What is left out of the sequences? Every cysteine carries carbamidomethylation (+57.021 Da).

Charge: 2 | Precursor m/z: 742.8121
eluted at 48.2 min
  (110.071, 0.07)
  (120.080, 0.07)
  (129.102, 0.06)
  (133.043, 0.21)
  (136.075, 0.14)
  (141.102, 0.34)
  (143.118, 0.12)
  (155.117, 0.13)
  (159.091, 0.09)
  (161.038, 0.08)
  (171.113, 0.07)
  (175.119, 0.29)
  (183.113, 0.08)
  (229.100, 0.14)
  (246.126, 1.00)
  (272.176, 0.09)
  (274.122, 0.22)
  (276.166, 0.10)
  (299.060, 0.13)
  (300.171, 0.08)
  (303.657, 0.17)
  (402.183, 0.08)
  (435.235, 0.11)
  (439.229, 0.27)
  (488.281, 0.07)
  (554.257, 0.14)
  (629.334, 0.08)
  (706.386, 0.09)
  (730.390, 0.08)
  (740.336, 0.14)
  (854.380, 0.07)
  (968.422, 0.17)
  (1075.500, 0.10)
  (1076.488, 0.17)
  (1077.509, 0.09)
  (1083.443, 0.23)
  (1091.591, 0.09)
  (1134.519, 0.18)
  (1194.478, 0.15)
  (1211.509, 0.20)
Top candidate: CLQDNNWDYTR
Confidence in the match: confident
Runners-up: n/a
Modifications: only the fixed ones | Chemical formula: C62H89N19O22S | Cleavages seen: 9 of 10 | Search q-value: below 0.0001 | Protein match: Nuclear RNA export factor 1 (NXF1, Q9UBU9) | Measured neutral mass: 1483.610 Da | Stretches of unproven order: C1-L2
Explained peaks:
mz,ion
175.12,y1
276.17,y2
439.23,y3
554.26,y4
740.34,y5
854.38,y6
968.42,y7
1083.44,y8
1211.51,y9
274.12,b2
402.18,b3
1194.48,y9-NH3
133.04,a1
246.13,a2
136.08,immonium Y
159.09,immonium W

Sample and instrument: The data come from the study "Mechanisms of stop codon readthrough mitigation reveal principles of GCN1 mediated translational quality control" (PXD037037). Species in the dataset: Caenorhabditis elegans and Homo sapiens. The sample was digested using trypsin. Fragmentation was carried out by HCD, with Q Exactive HF as the instrument.